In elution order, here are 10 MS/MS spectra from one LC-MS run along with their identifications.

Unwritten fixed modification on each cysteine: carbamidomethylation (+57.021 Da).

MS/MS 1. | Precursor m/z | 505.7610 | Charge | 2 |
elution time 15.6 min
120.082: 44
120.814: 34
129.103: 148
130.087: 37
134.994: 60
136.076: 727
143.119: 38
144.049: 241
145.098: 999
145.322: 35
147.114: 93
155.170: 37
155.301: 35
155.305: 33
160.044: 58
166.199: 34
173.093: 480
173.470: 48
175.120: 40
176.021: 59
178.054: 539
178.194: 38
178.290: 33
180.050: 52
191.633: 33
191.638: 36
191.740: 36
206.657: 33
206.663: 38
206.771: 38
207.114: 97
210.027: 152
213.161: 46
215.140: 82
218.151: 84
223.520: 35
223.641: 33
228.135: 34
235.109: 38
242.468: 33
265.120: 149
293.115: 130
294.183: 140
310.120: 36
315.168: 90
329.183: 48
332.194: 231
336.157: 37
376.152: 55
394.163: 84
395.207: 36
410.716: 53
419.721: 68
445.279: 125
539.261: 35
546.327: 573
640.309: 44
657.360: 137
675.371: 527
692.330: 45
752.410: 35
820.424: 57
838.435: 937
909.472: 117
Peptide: TAYETLNAK
Confidence: high
Close rivals: n/a
Chemical formula: C44H71N11O16
Precursor error: -0.6 ppm
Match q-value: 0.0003
Order taken from the database: none
What each peak is: 129.10 y1-H2O; 130.09 y1-NH3; 136.08 immonium Y; 145.10 a2; 147.11 y1; 173.09 b2; 207.11 int(AY-CO); 215.14 int(TL); 218.15 y2; 228.14 int(LN); 235.11 int(AY); 265.12 int(YE-CO); 293.12 int(YE); 315.17 y3-NH3; 329.18 y6-H2O 2+; 332.19 y3; 336.16 b3; 376.15 int(YET-H2O); 394.16 int(YET); 410.72 y7-H2O 2+; 419.72 y7 2+; 445.28 y4; 546.33 y5; 657.36 y6-H2O; 675.37 y6; 820.42 y7-H2O; 838.44 y7; 909.47 y8

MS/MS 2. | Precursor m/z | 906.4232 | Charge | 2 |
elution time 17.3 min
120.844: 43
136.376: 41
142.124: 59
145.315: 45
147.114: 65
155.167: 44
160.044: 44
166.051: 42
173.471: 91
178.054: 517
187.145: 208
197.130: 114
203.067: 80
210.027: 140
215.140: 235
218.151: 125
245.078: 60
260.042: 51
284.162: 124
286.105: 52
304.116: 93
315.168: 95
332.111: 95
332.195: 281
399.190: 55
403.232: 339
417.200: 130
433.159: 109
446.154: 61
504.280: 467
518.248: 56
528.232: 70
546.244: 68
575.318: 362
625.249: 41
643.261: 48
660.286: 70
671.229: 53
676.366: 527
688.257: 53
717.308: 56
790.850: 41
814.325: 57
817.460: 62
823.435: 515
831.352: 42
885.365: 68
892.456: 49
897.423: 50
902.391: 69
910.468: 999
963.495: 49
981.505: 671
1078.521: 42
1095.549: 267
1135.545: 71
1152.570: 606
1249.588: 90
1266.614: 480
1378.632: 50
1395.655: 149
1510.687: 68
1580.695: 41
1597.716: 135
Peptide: LTSDENGNASFTATANAK
Confidence: high
Close rivals: n/a
Chemical formula: C74H118N22O31
Precursor error: -0.8 ppm
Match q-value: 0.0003
Order taken from the database: L1-T2
What each peak is: 147.11 y1; 187.15 a2; 197.13 b2-H2O; 203.07 int(SD); 215.14 b2; 218.15 y2; 245.08 int(DE); 284.16 b3-H2O; 286.11 int(TSD-H2O); 304.12 int(TSD); 315.17 y3-NH3; 332.11 int(SDE); 332.20 y3; 399.19 b4-H2O; 403.23 y4; 417.20 b4; 433.16 int(TSDE); 446.15 int(SDEN); 504.28 y5; 518.25 a5; 528.23 b5-H2O; 546.24 b5; 575.32 y6; 643.26 b6-NH3; 660.29 b6; 676.37 y7; 717.31 b7; 790.85 y16-NH3 2+; 814.33 b8-NH3; 823.44 y8; 831.35 b8; 885.37 b9-NH3; 892.46 y9-H2O; 897.42 prec-H2O 2+; 902.39 b9; 910.47 y9; 963.50 y10-H2O; 981.51 y10; 1078.52 y11-NH3; 1095.55 y11; 1135.55 y12-NH3; 1152.57 y12; 1249.59 y13-NH3; 1266.61 y13; 1378.63 y14-NH3; 1395.66 y14; 1510.69 y15; 1580.70 y16-NH3; 1597.72 y16

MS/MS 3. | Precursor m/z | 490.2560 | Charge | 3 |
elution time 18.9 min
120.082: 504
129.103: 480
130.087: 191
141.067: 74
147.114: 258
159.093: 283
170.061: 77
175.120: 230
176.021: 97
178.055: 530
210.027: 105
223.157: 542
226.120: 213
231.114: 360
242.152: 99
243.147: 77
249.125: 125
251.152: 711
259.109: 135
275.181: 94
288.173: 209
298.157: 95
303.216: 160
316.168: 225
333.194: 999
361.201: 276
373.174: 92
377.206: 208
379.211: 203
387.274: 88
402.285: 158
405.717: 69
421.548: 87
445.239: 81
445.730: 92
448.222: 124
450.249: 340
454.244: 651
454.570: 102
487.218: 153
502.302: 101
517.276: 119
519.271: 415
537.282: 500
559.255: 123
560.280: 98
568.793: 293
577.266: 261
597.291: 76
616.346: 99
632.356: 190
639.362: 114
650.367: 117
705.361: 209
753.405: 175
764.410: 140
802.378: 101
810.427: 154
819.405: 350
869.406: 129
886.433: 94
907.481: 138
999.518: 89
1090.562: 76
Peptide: HLQASINKEDWK
Confidence: high
Close rivals: n/a
Chemical formula: C65H101N19O20
Precursor error: -0.6 ppm
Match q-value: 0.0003
Order taken from the database: H1-L2
What each peak is: 129.10 y1-H2O; 130.09 y1-NH3; 147.11 y1; 159.09 immonium W; 223.16 a2; 242.15 int(LQ); 243.15 int(NK); 251.15 b2; 316.17 y2-NH3; 333.19 y2; 361.20 b3-H2O; 373.17 int(KED); 379.21 b3; 448.22 y3; 450.25 b4; 487.22 int(NKED); 519.27 b5-H2O; 537.28 b5; 559.26 y4-H2O; 560.28 b10-NH3 2+; 568.79 b10 2+; 577.27 y4; 632.36 b6-H2O; 650.37 b6; 705.36 y5; 764.41 b7; 802.38 y6-NH3; 819.41 y6; 1090.56 y9

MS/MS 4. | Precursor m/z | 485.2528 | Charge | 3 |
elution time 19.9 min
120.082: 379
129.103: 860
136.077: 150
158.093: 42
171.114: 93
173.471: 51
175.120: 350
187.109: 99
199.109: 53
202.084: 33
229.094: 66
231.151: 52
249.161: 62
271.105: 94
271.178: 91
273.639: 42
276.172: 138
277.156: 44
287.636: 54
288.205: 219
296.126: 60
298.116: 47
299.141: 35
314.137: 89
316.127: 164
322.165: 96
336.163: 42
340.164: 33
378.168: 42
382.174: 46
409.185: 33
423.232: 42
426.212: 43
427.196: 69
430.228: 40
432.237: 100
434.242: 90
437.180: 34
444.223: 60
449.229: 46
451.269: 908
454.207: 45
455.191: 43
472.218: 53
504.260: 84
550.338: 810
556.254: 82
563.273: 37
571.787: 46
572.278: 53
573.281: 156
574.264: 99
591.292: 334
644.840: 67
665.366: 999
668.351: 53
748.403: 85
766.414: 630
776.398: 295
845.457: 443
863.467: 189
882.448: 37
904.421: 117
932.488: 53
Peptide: FKGGNSPTDVYLR
Confidence: high
Close rivals: n/a
Chemical formula: C65H100N18O20
Precursor error: +0.3 ppm
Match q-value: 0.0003
Order taken from the database: F1-K2, G3-N5
What each peak is: 120.08 immonium F; 136.08 immonium Y; 158.09 y1-NH3; 171.11 int(PT-CO); 175.12 y1; 199.11 int(PT); 202.08 int(NS); 229.09 int(GGN); 249.16 int(YL-CO); 271.18 y2-NH3; 276.17 b2; 277.16 int(YL); 287.64 b6-NH3 2+; 288.21 y2; 296.13 int(PTD-H2O); 314.14 int(PTD); 316.13 int(GGNS); 336.16 b7-NH3 2+; 378.17 int(DVY); 423.23 y7-H2O 2+; 432.24 y7 2+; 434.24 y3-NH3; 451.27 y3; 504.26 b5; 550.34 y4; 573.28 b6-H2O; 574.26 b6-NH3; 591.29 b6; 644.84 y12-H2O 2+; 665.37 y5; 748.40 y6-H2O; 766.41 y6; 845.46 y7-H2O; 863.47 y7; 904.42 b9; 932.49 y8-H2O

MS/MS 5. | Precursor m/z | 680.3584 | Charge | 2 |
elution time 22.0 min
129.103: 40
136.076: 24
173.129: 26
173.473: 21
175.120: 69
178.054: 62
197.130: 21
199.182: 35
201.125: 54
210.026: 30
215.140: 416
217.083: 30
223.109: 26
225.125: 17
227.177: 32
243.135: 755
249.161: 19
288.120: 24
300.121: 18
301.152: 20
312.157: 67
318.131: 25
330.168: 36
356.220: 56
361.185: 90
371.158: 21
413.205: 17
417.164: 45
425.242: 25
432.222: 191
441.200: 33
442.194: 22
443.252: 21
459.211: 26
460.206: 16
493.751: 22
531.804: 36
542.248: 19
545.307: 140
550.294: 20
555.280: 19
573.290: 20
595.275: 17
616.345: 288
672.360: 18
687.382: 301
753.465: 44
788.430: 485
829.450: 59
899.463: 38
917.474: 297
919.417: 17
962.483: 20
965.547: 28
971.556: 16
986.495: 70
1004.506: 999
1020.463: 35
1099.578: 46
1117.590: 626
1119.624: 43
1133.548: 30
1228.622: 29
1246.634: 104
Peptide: IEISETAAIAGER
Confidence: high
Close rivals: n/a
Chemical formula: C57H98N16O22
Precursor error: -1.4 ppm
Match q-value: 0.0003
Order taken from the database: G11-E12
What each peak is: 173.13 int(IS-CO); 175.12 y1; 201.13 int(IS); 215.14 a2; 217.08 int(SE); 225.13 b2-H2O; 243.14 b2; 300.12 int(SET-H2O); 312.16 int(EIS-H2O); 318.13 int(SET); 330.17 int(EIS); 356.22 b3; 361.19 y3; 425.24 b4-H2O; 432.22 y4; 443.25 b4; 459.21 int(EISE); 493.75 y10-H2O 2+; 545.31 y5; 550.29 y11-H2O 2+; 616.35 y6; 687.38 y7; 788.43 y8; 899.46 y9-H2O; 917.47 y9; 986.50 y10-H2O; 1004.51 y10; 1099.58 y11-H2O; 1117.59 y11; 1228.62 y12-H2O; 1246.63 y12

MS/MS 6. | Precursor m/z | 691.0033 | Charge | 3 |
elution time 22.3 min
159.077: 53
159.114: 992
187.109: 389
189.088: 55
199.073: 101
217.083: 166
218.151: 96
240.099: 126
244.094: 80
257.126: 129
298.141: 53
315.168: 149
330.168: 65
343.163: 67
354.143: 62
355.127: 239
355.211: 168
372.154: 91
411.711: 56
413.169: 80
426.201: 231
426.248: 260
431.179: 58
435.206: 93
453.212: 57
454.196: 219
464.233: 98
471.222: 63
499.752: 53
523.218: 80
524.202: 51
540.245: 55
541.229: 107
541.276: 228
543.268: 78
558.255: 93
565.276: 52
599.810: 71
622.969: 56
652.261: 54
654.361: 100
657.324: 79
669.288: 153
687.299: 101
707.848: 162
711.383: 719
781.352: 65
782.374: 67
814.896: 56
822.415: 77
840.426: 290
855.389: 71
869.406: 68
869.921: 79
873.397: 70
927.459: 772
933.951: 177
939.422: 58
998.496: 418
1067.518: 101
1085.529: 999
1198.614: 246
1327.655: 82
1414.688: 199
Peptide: SVQQDVSEISASEGLDAHAK
Confidence: high
Close rivals: n/a
Chemical formula: C85H139N25O35
Precursor error: +0.7 ppm
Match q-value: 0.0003
Order taken from the database: S1-V2, A19-K20
What each peak is: 159.08 int(SA); 159.11 a2; 187.11 b2; 189.09 int(SE-CO); 199.07 int(SE-H2O); 217.08 int(SE); 218.15 y2; 244.09 int(QD); 257.13 int(QQ); 298.14 b3-NH3; 315.17 b3; 330.17 int(SEI); 343.16 int(QDV); 355.21 y3; 372.15 int(QQD); 411.71 y8-H2O 2+; 426.20 b4-NH3; 426.25 y4; 431.18 int(DVSE); 464.23 y9 2+; 471.22 int(VQQD); 499.75 y10 2+; 540.25 b5-H2O; 541.23 b5-NH3; 541.28 y5; 543.27 y11 2+; 558.26 b5; 599.81 y12 2+; 654.36 y6; 657.32 b6; 707.85 y14 2+; 711.38 y7; 814.90 y16 2+; 822.42 y8-H2O; 840.43 y8; 855.39 b8-H2O; 869.92 y17-H2O 2+; 873.40 b8; 927.46 y9; 933.95 y18-H2O 2+; 998.50 y10; 1067.52 y11-H2O; 1085.53 y11; 1198.61 y12; 1327.66 y13; 1414.69 y14

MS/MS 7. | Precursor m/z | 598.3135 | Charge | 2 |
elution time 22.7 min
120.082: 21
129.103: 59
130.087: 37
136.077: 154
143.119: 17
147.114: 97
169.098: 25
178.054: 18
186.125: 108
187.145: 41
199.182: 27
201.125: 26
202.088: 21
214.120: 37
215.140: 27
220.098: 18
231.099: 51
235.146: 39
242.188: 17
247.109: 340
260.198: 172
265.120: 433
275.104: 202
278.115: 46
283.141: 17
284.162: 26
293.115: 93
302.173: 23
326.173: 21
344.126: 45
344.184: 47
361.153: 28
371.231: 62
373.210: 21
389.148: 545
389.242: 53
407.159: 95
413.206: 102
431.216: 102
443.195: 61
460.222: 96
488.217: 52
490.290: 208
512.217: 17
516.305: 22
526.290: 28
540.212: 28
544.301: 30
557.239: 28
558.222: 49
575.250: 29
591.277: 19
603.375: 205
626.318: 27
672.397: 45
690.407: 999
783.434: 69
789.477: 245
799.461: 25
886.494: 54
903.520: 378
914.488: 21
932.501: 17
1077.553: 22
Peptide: EYNVSLTEIK
Confidence: high
Close rivals: n/a
Chemical formula: C53H86N12O19
Precursor error: -0.6 ppm
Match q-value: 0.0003
Order taken from the database: E1-Y2
What each peak is: 129.10 y1-H2O; 130.09 y1-NH3; 136.08 immonium Y; 147.11 y1; 186.13 int(NV-CO); 187.15 int(LT-CO); 201.13 int(SL); 214.12 int(NV); 215.14 int(LT); 231.10 int(TE); 242.19 y2-H2O; 260.20 y2; 265.12 a2; 275.10 b2-H2O; 278.12 int(YN); 284.16 int(SLT-H2O); 293.12 b2; 302.17 int(SLT); 326.17 int(LTE-H2O); 344.18 int(LTE); 371.23 y3-H2O; 389.15 b3-H2O; 389.24 y3; 407.16 b3; 431.22 int(SLTE); 488.22 b4-H2O; 490.29 y4; 575.25 b5-H2O; 603.38 y5; 672.40 y6-H2O; 690.41 y6; 789.48 y7; 886.49 y8-NH3; 903.52 y8

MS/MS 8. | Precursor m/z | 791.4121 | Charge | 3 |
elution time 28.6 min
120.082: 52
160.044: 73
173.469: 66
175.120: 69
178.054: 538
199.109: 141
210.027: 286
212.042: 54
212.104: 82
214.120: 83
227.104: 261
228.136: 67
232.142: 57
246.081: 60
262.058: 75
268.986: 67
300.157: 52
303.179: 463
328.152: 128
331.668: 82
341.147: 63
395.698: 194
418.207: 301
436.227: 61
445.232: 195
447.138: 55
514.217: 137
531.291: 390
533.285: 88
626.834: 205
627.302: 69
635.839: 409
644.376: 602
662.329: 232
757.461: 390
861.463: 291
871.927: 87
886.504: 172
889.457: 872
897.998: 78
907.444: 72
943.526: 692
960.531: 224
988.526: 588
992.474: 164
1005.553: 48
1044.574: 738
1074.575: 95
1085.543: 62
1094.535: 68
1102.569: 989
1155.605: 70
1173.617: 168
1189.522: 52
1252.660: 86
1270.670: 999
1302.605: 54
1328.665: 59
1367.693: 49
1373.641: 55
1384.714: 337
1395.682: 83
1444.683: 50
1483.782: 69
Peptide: GRFTAEQVVNPETGEILLDAGR
Confidence: high
Close rivals: n/a
Chemical formula: C102H166N30O35
Precursor error: +0.5 ppm
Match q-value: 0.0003
Order taken from the database: G1-A5
What each peak is: 120.08 immonium F; 175.12 y1; 199.11 int(PE-CO); 212.10 int(NP); 214.12 int(VN); 227.10 int(PE); 228.14 int(QV); 232.14 y2; 300.16 int(GEI); 303.18 y3; 328.15 int(PET); 331.67 b6 2+; 341.15 int(NPE); 395.70 b7 2+; 418.21 y4; 436.23 b8-H2O 2+; 445.23 b8 2+; 514.22 int(PETGE); 531.29 y5; 533.29 b5; 626.83 y12-H2O 2+; 627.30 int(PETGEI); 635.84 y12 2+; 644.38 y6; 662.33 b6; 757.46 y7; 861.46 a8; 886.50 y8; 889.46 b8; 943.53 y9; 960.53 a9; 988.53 b9; 1044.57 y10; 1074.58 a10; 1085.54 b10-NH3; 1102.57 b10; 1155.61 y11-H2O; 1173.62 y11; 1252.66 y12-H2O; 1270.67 y12; 1328.67 b12; 1367.69 y13-NH3; 1384.71 y13; 1483.78 y14

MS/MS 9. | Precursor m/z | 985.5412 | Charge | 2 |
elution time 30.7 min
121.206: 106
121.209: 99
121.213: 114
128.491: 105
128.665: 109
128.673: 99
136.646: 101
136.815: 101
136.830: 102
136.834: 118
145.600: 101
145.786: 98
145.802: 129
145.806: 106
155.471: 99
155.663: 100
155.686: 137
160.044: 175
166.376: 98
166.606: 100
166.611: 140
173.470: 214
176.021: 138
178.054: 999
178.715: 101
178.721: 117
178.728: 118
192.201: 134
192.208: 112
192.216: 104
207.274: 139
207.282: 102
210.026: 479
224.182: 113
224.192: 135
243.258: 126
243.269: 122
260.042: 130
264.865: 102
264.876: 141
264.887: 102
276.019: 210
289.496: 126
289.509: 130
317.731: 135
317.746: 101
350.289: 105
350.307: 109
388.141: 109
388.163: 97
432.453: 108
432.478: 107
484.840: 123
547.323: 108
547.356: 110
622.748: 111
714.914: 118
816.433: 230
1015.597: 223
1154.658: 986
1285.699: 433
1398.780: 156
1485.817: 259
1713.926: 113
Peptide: KQEVSIMPGNIGELLSVR
Confidence: fairly high
Close rivals: n/a
Chemical formula: C85H148N24O27S
Precursor error: +0.6 ppm
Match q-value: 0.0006
Order taken from the database: K1-Q2, E3-V4, P8-R18
What each peak is: 816.43 b7; 1154.66 y11; 1285.70 y12; 1398.78 y13; 1485.82 y14; 1713.93 y16

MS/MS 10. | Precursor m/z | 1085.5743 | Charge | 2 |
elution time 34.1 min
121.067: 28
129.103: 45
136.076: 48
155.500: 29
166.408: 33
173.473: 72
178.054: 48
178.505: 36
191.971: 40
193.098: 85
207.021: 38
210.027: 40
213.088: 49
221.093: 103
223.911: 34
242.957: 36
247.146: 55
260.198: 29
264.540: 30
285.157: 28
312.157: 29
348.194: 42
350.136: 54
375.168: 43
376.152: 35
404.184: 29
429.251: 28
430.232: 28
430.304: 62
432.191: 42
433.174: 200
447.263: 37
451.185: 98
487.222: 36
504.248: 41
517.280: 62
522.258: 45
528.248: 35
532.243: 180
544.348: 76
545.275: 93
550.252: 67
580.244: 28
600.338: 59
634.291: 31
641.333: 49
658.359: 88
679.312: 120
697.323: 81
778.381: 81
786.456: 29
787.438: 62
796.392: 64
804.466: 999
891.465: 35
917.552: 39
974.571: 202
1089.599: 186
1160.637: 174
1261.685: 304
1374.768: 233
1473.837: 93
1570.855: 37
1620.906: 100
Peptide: GYETVFVITADGIPYNGLIK
Confidence: high
Close rivals: n/a
Chemical formula: C102H156N22O30
Precursor error: -0.8 ppm
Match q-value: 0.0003
Order taken from the database: G1-Y2, P14-Y15, G17-L18, I19-K20
What each peak is: 129.10 y1-H2O; 136.08 immonium Y; 193.10 a2; 221.09 b2; 247.15 int(VF); 260.20 y2; 285.16 int(NGL); 348.19 int(TVF); 350.14 b3; 375.17 int(PYN); 430.30 y4; 432.19 int(PYNG); 433.17 b4-H2O; 447.26 int(TVFV); 451.19 b4; 522.26 a5; 532.24 b5-H2O; 544.35 y5; 545.28 int(PYNGL); 550.25 b5; 658.36 int(PYNGLI); 679.31 b6-H2O; 697.32 b6; 778.38 b7-H2O; 787.44 y7-NH3; 796.39 b7; 804.47 y7; 891.47 b8-H2O; 917.55 y8; 974.57 y9; 1089.60 y10; 1160.64 y11; 1261.69 y12; 1374.77 y13; 1473.84 y14; 1620.91 y15

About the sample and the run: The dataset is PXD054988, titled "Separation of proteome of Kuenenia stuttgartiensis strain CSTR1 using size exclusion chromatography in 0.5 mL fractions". The sample was prepared from Candidatus Kuenenia stuttgartensis. Conditions of this sample: run type: fraction series; strain: CSTR1; material: cell extract; extract: size exclusion fraction F3 (0.5 mL); fraction: F3. Protein digestion was performed with trypsin. Measured on Orbitrap Fusion (HCD).